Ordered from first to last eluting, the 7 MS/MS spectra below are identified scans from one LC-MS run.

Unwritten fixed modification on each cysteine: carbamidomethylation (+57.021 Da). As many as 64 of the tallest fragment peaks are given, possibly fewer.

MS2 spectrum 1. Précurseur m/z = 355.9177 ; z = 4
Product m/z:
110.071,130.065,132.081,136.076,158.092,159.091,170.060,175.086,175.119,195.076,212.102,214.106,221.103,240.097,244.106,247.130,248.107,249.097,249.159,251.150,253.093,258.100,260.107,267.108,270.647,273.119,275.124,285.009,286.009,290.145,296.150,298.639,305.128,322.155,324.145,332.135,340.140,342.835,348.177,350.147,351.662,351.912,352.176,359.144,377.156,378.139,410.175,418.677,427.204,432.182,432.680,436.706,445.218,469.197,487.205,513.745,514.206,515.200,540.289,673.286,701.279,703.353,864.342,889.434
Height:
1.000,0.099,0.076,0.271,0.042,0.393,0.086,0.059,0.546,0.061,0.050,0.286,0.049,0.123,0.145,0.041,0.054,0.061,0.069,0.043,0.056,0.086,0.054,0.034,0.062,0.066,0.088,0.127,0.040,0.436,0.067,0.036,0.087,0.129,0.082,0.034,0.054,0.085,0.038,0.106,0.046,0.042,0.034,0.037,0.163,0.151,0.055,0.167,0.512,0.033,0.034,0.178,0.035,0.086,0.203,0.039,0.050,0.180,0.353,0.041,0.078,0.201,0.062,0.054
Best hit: QEHHWYLHDR
Confidence: very strong
Annotation: y1 +R at 175.12, y2 +D at 290.15, y3 +H at 427.20, y3^2+ at 214.11, y4 +L at 540.29, y4^2+ at 270.65, y5 +Y at 703.35, y5^2+ at 352.18, y6 +W at 889.43, y6^2+ at 445.22, y7^2+ +H at 513.75, y7^3+ at 342.84, y1-NH3 at 158.09, y2-NH3 at 273.12, y3-NH3 at 410.18, y6-NH3^2+ at 436.71, b2-H2O at 240.10, b3-H2O at 377.16, b3-NH3 at 378.14, b4-NH3 at 515.20, b4-NH3^2+ at 258.10, b5-NH3 at 701.28, b6-NH3 at 864.34, b6-H2O^2+ at 432.18, prec-NH3^4+ at 351.66, int. HH-CO at 247.13, int. EH-H2O at 249.10, int. LH at 251.15, int. HD at 253.09, int. EH at 267.11, int. HH at 275.12, int. HW-CO at 296.15, int. WY-CO at 322.16, int. HW at 324.15, int. WY at 350.15, int. HWY at 487.21, imm. H at 110.07, imm. Y at 136.08, imm. W at 159.09, prec-NH3^4+ iso1 at 351.91, b6-H2O^2+ iso1 at 432.68

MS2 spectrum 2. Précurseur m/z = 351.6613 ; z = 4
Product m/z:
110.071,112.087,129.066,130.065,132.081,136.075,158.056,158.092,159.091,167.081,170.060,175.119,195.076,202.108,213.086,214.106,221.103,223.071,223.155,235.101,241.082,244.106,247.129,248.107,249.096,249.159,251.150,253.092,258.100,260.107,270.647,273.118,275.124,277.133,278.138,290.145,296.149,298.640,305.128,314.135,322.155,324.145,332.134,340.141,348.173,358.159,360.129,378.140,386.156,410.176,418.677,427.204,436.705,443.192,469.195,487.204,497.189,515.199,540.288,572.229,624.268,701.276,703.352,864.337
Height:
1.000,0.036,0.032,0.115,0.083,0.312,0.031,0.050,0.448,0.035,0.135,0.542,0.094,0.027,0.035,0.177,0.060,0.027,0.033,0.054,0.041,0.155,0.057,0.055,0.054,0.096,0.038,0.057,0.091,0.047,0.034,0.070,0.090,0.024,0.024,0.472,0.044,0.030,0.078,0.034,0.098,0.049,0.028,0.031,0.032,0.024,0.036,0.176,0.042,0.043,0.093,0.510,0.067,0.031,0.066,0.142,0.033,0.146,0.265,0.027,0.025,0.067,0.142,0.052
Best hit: (-17.03)-QEHHWYLHDR
Confidence: very strong
Annotation: y1 +R at 175.12, y2 +D at 290.15, y3 +H at 427.20, y3^2+ at 214.11, y4 +L at 540.29, y4^2+ at 270.65, y5 +Y at 703.35, b2 +(-17.03)-QE at 241.08, b3 +H at 378.14, b4 +H at 515.20, b4^2+ at 258.10, b5 +W at 701.28, b6 +Y at 864.34, y1-NH3 at 158.09, y2-NH3 at 273.12, y3-NH3 at 410.18, y6-NH3^2+ at 436.71, b2-H2O at 223.07, b3-H2O at 360.13, b4-H2O at 497.19, b4-H2O^2+ at 249.10, a2 at 213.09, a4 at 487.20, int. LH-CO at 223.16, int. HH-CO at 247.13, int. LH at 251.15, int. HD at 253.09, int. HH at 275.12, int. HW-CO at 296.15, int. HW at 324.15, int. HHWY at 624.27, imm. H at 110.07, imm. R-NH3 at 112.09, imm. Y at 136.08, imm. W at 159.09

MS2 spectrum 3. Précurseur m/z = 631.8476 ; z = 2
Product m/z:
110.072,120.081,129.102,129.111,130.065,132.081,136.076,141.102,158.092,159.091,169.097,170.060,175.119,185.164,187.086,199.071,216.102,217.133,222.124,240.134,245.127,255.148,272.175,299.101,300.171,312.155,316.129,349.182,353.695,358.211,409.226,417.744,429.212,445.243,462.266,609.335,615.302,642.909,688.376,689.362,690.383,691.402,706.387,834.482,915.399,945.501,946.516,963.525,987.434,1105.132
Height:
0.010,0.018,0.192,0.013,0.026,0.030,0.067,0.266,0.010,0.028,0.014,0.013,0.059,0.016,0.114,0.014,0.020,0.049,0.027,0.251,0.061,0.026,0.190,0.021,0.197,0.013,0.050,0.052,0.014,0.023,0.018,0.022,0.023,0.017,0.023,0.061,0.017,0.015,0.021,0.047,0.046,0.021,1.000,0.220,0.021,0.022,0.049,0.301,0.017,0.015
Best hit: LWEKPFISSR
Confidence: very strong
Annotation: y1 +R at 175.12, y3 +SS at 349.18, y4 +I at 462.27, y5 +F at 609.34, y6 +P at 706.39, y6^2+ at 353.70, y7 +K at 834.48, y7^2+ at 417.74, y8 +E at 963.53, b2 +LW at 300.17, b3 +E at 429.21, y1-NH3 at 158.09, y2-NH3 at 245.13, y4-NH3 at 445.24, y6-H2O at 688.38, y6-NH3 at 689.36, a2 at 272.18, int. WE at 316.13, int. PFI at 358.21, imm. F at 120.08, imm. W at 159.09

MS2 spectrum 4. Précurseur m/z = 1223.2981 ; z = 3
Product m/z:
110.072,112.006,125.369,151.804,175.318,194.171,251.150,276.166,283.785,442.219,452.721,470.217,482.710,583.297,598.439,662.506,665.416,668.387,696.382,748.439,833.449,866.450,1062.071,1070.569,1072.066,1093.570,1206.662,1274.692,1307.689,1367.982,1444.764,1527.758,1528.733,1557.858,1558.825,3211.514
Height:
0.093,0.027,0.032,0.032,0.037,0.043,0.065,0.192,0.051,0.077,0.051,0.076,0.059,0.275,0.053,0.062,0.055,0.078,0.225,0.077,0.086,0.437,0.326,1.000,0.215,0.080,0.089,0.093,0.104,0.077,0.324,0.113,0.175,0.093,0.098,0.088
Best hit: FNLTELSESDVHRGFQHLLHTLNLPGHGLETR
Confidence: strong
Annotation: y2 +TR at 276.17, y8 at 866.45, y10 +NL at 1093.57, y11 +L at 1206.66, y12 +T at 1307.69, y13 +H at 1444.76, y14 +L at 1557.86, y19^2+ at 1070.57, b13 at 1528.73, y19-NH3^2+ at 1062.07, int. HL at 251.15, imm. H at 110.07

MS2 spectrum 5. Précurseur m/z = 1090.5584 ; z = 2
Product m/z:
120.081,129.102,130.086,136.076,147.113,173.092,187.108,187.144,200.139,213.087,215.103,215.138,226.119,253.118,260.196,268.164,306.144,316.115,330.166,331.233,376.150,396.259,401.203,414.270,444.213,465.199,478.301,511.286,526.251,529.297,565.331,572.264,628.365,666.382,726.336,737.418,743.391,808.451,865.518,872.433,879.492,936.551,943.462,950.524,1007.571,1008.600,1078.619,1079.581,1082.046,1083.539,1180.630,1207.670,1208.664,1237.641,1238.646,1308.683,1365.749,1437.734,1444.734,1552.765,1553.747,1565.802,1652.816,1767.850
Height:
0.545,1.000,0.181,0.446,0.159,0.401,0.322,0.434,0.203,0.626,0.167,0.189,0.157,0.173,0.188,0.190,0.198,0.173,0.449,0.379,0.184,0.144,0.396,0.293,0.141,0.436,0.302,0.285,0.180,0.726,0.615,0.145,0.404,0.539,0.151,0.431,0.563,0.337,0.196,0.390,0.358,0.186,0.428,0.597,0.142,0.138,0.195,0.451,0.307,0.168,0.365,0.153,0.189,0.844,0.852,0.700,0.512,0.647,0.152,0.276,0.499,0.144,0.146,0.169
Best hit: KATLDVDEAGTEAAAATSFAIK
Confidence: very strong
Annotation: y1 +K at 147.11, y2 +I at 260.20, y3 +A at 331.23, y4 +F at 478.30, y5 +S at 565.33, y6 +T at 666.38, y7 +A at 737.42, y8 +A at 808.45, y9 +A at 879.49, y10 +A at 950.52, y11 +E at 1079.58, y13 +GT at 1237.64, y14 +A at 1308.68, b2 +KA at 200.14, b4 +TL at 414.27, b5 +D at 529.30, b6 +V at 628.37, b7 +D at 743.39, b8 +E at 872.43, b9 +A at 943.46, y1-H2O at 129.10, y1-NH3 at 130.09, b4-H2O at 396.26, b5-H2O at 511.29, b11-H2O at 1083.54, prec-NH3^2+ at 1082.05, int. AT at 173.09, int. DV-CO at 187.11, int. TL-CO at 187.14, int. DV at 215.10, int. TL at 215.14, int. SFA at 306.14, int. DEA at 316.12, int. TLD at 330.17, int. ATLD at 401.20, imm. F at 120.08, y13 iso1 at 1238.65

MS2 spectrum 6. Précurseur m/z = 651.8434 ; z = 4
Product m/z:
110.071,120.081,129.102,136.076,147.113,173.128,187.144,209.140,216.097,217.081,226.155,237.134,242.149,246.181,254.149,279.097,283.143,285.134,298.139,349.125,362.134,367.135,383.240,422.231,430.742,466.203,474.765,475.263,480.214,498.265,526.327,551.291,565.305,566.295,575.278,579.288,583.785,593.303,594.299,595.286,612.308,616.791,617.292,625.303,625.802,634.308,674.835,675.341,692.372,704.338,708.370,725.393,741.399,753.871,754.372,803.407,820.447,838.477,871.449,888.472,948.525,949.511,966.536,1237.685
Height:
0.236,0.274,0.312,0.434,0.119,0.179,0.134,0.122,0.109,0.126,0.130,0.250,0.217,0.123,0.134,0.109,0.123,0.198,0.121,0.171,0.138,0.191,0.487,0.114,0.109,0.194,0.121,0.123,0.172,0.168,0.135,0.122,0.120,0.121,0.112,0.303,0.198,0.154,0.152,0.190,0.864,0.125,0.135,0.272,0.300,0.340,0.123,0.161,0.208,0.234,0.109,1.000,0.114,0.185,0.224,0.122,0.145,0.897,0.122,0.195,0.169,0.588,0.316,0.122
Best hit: KLFHTNFYDTVGTIQLINDHVK at M+1
Confidence: strong
Annotation: y1 +K at 147.11, y2 +V at 246.18, y3 +H at 383.24, y4 +D at 498.27, y5 +N at 612.31, y6 +I at 725.39, y7 +L at 838.48, y8 +Q at 966.54, y11 +GTI at 1237.69, b6 at 741.40, b7 +F at 888.47, b9^2+ +YD at 583.79, b10^2+ +T at 634.31, y1-H2O at 129.10, y5-H2O at 594.30, y5-NH3 at 595.29, y6-NH3 at 708.37, y8-H2O at 948.53, y8-NH3 at 949.51, y8-H2O^2+ at 474.77, y8-NH3^2+ at 475.26, b7-NH3 at 871.45, b10-H2O^2+ at 625.30, b11-H2O^2+ at 674.84, b13-H2O^2+ at 753.87, int. HV-CO at 209.14, int. TN at 216.10, int. DT at 217.08, int. HV at 237.13, int. IQ at 242.15, int. YD at 279.10, int. FH at 285.13, int. NDH at 367.14, int. NDHV at 466.20, imm. H at 110.07, imm. F at 120.08, imm. Y at 136.08, b10-H2O^2+ iso1 at 625.80, b11-H2O^2+ iso1 at 675.34, b13-H2O^2+ iso1 at 754.37

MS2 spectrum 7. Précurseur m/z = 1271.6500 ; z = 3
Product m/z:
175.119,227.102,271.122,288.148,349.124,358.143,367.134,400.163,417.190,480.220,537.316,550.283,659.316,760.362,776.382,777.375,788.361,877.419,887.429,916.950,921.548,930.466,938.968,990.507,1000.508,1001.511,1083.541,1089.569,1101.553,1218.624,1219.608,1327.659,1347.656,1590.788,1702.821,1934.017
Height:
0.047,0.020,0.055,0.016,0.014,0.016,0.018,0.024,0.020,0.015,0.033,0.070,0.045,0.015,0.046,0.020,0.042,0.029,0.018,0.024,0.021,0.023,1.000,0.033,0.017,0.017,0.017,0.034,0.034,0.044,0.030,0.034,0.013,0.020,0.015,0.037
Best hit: (+42.01)-DYKGDATVFFILPNQGKMREIEEVLTPEMLMR
Confidence: strong
Annotation: y1 +R at 175.12, y4 +MLM at 550.28, y6 +PE at 776.38, y7 +T at 877.42, y8 +L at 990.51, y9 +V at 1089.57, y10 +E at 1218.62, y11 +E at 1347.66, y15^2+ at 938.97, y2-H2O at 288.15, y15-NH3^2+ at 930.47, int. PE at 227.10, int. PEM at 358.14, int. MRE at 417.19

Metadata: In terms of species, the sample is from Homo sapiens. Fragmentation by HCD.